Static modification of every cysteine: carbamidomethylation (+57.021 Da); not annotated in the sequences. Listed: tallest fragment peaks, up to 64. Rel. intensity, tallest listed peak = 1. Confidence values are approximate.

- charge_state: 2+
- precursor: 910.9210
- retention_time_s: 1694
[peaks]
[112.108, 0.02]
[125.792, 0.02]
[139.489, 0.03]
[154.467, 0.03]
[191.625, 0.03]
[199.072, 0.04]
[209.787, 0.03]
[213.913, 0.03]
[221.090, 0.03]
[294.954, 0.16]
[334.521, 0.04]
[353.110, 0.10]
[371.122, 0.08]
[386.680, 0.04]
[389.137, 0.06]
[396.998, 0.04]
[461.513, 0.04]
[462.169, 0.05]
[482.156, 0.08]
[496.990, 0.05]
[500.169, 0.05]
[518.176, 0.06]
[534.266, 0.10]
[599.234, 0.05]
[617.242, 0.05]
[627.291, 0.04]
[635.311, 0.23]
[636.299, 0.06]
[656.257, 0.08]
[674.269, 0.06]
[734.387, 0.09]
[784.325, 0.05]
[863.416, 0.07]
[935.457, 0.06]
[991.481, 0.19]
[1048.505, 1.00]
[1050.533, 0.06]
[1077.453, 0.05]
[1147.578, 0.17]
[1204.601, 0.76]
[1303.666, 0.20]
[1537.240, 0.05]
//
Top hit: EDGSEVGVGGAQ[+0.9840]VTGSNTR (99%)
Share of listed intensity explained: 73%
Bonds covered: 10 of 18
From protein: Cullin-3 (CUL3, Q13618)
Protein positions: 570-588
Neutral mass: 1819.827 Da
Order taken from the database: E1-S4, G10-A11, G15-R19
Annotated peaks: y5 at 534.266 | y6 +T at 635.311 | y7 +V at 734.387 | y8 +Q[+0.9840] at 863.416 | y10 +GA at 991.481 | y11 +G at 1048.505 | y12 +V at 1147.578 | y13 +G at 1204.601 | y14 +V at 1303.666 | b4 at 389.137 | b5 +E at 518.176 | b6 +V at 617.242 | b7 +G at 674.269 | b4-H2O at 371.122 | b5-H2O at 500.169 | b6-H2O at 599.234 | b7-H2O at 656.257

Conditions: The biological material was derived from Homo sapiens. Peptides were generated by digestion with trypsin. Fragment ions were generated by HCD.